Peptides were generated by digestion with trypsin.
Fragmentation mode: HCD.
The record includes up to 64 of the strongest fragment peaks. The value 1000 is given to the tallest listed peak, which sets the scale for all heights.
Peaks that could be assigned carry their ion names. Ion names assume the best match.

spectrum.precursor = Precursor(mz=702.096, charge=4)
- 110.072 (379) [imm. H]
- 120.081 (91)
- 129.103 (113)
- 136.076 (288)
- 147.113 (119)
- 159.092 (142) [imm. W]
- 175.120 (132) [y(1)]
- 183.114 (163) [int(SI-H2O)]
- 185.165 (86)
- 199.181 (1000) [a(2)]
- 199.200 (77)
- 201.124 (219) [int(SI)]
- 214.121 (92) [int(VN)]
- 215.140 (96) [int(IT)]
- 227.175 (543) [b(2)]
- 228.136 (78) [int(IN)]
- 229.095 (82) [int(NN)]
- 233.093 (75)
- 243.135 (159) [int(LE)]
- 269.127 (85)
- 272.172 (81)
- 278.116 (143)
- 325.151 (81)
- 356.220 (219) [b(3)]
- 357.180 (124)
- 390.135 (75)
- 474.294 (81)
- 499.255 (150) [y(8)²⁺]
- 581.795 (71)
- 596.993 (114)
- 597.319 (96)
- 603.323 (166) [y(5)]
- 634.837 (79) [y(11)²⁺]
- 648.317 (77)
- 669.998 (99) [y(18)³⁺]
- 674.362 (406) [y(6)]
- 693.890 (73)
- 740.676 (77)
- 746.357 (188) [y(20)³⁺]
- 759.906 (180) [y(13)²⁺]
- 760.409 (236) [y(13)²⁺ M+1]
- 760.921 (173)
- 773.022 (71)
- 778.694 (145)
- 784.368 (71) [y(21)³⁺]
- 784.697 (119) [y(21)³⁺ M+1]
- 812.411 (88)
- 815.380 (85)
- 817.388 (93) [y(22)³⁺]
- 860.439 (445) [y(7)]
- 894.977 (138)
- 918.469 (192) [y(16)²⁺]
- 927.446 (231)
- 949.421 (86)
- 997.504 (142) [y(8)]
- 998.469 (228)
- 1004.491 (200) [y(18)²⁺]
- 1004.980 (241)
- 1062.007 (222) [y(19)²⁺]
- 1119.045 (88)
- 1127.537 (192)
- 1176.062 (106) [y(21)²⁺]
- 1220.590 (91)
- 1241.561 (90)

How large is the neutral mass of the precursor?
The neutral mass is 2804.355 Da, from (m/z − 1.00728) × 4.

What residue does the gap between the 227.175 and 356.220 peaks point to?
Taking the difference yields 129.045, in agreement with glutamate (E), residue mass 129.043.

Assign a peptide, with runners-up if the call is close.
LLEVNNDGDSTEHITGLHWASINNR (high)

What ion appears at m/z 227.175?
m/z: 227.175 | Ion: b(2) | Description: the first 2 residues (LL), charge 1+

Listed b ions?
b2 and b3.